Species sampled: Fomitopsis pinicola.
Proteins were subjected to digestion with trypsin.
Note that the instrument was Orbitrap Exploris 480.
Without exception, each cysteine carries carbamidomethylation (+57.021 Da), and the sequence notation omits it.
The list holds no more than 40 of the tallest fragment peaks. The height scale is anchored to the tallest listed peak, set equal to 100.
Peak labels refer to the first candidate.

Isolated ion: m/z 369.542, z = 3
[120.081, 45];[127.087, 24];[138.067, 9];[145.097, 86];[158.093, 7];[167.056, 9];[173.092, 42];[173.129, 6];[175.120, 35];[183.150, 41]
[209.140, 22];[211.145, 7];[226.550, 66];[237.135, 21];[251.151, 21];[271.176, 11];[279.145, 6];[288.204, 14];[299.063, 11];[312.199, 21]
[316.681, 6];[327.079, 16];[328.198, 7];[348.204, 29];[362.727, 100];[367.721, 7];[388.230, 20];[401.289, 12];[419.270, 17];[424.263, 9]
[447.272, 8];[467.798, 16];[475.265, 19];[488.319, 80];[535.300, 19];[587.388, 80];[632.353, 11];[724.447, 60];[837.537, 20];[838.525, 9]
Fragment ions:
m/z 175.120: y1
m/z 388.230: y3
m/z 535.300: y4
m/z 632.353: y5
m/z 316.681: y5²⁺
m/z 328.198: b4
m/z 475.265: b5
m/z 158.093: y1-NH3
m/z 120.081: b3-H2O²⁺
m/z 447.272: a5
Peptide call: KAGAFPFNVR (confident, 99%)
Calculated monoisotopic mass: 1105.6033 Da; Matched intensity: 17%; Backbone bonds with an ion: 5 of 9; Neutral mass: 1105.604 Da
Likely co-fragmented peptide: ATPLHVSILR/3 at m/z 369.56, with b2 173.092, y2 288.204, y3 401.289, y4 488.319, y5 587.388, y6 724.447, y7 837.537